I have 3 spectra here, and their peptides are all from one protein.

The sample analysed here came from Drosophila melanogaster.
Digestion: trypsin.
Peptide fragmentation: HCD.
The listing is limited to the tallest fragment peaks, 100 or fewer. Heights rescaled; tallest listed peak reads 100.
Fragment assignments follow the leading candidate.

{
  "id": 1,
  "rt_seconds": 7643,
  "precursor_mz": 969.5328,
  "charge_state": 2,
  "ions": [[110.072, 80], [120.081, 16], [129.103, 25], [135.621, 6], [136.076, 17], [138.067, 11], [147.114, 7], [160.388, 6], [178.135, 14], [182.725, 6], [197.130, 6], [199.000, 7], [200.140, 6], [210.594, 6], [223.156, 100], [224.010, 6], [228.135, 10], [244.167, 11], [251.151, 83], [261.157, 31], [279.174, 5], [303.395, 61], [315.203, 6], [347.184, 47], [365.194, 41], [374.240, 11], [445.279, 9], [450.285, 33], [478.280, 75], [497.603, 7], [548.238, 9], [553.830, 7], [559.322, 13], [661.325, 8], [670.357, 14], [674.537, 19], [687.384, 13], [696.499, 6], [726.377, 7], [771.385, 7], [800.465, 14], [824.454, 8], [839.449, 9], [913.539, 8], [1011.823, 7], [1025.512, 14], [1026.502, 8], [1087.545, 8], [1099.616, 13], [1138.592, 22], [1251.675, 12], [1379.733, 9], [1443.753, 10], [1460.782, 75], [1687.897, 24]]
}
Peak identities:
a2	223.156
b2	251.151
imm. H	110.072
b4	478.280
y13	1460.782
b3-H2O	347.184
b3	365.194
a4	450.285
y2	261.157
y1-H2O	129.103
y15	1687.897
b10	1138.592
imm. Y	136.076
y7	800.465
y6-NH3	670.357
b9	1025.512
y6	687.384
y5	559.322
y10	1099.616
b11	1251.675
y3	374.240
internal-IN	228.135
y13-NH3	1443.753
y4	445.279
b7	839.449
b12	1379.733
internal-PTYGE	548.238
internal-PTYGEI	661.325
y1	147.114
internal-IN-CO	200.140
Best match: HINLPTYGEIIQNAINK
Conf.: 99%

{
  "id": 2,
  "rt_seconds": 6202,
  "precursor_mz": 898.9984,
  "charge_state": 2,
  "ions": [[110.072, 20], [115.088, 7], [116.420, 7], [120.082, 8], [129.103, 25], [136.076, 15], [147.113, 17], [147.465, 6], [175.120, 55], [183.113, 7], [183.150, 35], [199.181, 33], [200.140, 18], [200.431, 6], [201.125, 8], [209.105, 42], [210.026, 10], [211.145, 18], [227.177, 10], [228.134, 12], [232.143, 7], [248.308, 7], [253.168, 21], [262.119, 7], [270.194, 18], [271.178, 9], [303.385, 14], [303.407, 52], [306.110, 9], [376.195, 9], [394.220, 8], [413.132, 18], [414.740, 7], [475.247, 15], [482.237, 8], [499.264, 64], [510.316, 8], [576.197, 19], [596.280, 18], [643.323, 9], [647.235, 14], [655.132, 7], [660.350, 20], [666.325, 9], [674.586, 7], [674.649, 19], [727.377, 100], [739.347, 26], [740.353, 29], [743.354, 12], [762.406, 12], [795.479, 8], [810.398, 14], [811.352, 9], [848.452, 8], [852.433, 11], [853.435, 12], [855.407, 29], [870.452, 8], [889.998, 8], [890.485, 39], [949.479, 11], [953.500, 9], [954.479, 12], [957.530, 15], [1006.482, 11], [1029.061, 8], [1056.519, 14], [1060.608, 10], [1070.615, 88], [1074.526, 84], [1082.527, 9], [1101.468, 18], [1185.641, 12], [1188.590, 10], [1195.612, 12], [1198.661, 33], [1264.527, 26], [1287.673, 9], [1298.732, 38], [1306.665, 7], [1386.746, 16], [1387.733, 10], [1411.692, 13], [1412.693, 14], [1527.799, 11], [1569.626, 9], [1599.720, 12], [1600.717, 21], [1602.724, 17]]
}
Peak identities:
b6	727.377
y9	1070.615
b4	499.264
y1	175.120
parent-NH3(2+)	890.485
y11	1298.732
b2-NH3	253.168
imm. H	110.072
b2	270.194
b12	1386.746
y8	957.530
imm. Y	136.076
y10	1185.641
b13(2+)	762.406
y13	1527.799
b11	1287.673
b4-NH3	482.237
y4	510.316
parent-H2O(2+)	889.998
y3-NH3	394.220
Best match: LRNDLDLYANVVHVR
Conf.: 99%

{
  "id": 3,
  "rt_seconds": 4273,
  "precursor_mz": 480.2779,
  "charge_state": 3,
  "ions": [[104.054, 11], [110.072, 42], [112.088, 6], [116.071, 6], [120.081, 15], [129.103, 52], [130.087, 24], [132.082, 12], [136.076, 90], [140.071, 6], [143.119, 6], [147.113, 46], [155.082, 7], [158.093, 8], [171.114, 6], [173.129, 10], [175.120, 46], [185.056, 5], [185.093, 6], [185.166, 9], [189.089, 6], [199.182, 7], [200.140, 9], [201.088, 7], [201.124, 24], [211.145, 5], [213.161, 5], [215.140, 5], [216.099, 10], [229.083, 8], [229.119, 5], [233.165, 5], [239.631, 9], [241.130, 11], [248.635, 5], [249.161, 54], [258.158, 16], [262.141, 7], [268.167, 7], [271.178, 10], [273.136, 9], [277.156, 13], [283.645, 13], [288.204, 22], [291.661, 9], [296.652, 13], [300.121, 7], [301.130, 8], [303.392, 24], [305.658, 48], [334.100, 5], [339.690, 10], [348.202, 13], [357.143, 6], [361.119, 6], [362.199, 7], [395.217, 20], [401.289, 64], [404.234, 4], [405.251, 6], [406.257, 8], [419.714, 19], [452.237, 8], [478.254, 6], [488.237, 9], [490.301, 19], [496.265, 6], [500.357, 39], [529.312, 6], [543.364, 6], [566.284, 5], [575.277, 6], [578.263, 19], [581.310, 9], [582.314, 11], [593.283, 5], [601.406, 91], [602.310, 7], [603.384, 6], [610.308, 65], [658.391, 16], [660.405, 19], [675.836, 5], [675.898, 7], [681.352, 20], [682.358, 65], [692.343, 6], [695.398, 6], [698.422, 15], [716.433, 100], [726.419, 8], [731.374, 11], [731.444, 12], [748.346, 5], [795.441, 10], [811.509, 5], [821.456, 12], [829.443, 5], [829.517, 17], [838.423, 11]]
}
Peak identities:
y6	716.433
y5	601.406
b5	610.308
y3	401.289
b5(2+)	305.658
y1	175.120
imm. H	110.072
y4	500.357
internal-TV	201.124
y2	288.204
b3	395.217
b7(2+)	419.714
y7	829.517
b2	258.158
y6-H2O	698.422
b5-H2O(2+)	296.652
b7	838.423
b2-NH3	241.130
a5	582.314
y2-NH3	271.178
internal-TV-CO	173.129
internal-TN	216.099
internal-VI-CO	185.166
b4-H2O(2+)	239.631
y7-H2O(2+)	406.257
y1-NH3	158.093
b6(2+)	362.199
imm. R-NH3	112.088
b4-H2O	478.254
b4	496.265
b5-NH3	593.283
b4(2+)	248.635
internal-ID	229.119
y7-H2O	811.509
internal-VI	213.161
Best match: TRHTNIDTVIIR
Conf.: 99%

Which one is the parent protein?
Isocitric dehydrogenase subunit beta (Idh3b, Q9VD58).

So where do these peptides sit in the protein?
LRNDLDLYANVVHVR (121-135), TRHTNIDTVIIR (142-153), HINLPTYGEIIQNAINK (324-340).

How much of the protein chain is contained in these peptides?
Coverage 12% (44/370 residues).